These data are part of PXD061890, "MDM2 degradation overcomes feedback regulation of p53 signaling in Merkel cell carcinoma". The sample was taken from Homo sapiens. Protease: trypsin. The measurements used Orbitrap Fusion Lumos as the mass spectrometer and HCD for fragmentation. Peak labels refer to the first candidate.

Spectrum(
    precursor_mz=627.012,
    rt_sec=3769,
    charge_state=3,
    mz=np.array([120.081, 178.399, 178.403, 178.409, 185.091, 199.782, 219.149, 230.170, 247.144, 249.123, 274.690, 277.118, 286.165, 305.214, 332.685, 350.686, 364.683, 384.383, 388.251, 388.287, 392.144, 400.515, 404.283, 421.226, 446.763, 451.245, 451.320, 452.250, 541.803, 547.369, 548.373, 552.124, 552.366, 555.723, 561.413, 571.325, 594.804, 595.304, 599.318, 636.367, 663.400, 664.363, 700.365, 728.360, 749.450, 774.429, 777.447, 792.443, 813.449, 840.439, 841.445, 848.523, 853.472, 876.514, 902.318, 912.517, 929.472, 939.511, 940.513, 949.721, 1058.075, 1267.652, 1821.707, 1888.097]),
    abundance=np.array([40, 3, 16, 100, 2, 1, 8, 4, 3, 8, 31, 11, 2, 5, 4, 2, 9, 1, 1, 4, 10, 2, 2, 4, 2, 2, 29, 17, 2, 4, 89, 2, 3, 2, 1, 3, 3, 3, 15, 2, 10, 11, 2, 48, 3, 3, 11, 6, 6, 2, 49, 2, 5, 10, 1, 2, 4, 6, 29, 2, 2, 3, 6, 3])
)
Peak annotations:
- 120.081: imm(F)
- 219.149: internal-VF-CO
- 247.144: internal-VF
- 249.123: internal-FE-CO
- 274.690: y2++
- 277.118: internal-FE
- 305.214: tag ion
- 392.144: internal-FED
- 451.320: y1
- 452.250: b1
- 548.373: y2
- 571.325: a2
- 599.318: b2
- 663.400: y3
- 664.363: b3-CH4SO
- 700.365: a3
- 728.360: b3
- 774.429: y4-H2O
- 777.447: b4-CH4SO
- 792.443: y4
- 813.449: a4
- 841.445: b4
- 876.514: b5-CH4SO
- 912.517: a5
- 939.511: y5
- 940.513: b5
- 1267.652: b8-CH4SO
Assignment: (tmtpro)-M(ox)FEIVFEDPK(tmtpro)
Conf.: 99%
Not ruled out: none
Calculated mass: 1878.0094 Da
Backbone bonds with an ion: 9 of 9
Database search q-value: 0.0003
Organism: Homo sapiens
Residues whose order the peaks leave open: none